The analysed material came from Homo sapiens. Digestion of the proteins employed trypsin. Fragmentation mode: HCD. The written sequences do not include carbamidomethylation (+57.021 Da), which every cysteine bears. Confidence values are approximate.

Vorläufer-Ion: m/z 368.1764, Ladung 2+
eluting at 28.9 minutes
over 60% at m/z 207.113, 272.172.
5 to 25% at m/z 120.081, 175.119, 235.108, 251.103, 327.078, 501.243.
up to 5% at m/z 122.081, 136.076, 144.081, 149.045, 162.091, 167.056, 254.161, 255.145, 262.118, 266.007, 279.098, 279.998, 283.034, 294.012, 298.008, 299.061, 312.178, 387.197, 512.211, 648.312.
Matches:
- SFNDPR (prob. 0.99)
Chemical formula: C31H46N10O11
From protein: Guanylate-binding protein 2 (GBP2, P32456)
Residues: 216-221
Observed mass: 734.338 Da
Identified fragments: y2 = 272.172, a2 = 207.113, y4 = 501.243, Imm-F = 120.081, b2 = 235.108, y1 = 175.119, y2-NH3 = 255.145, y2-H2O = 254.161, internal FN = 262.118, y5 = 648.312, y3 = 387.197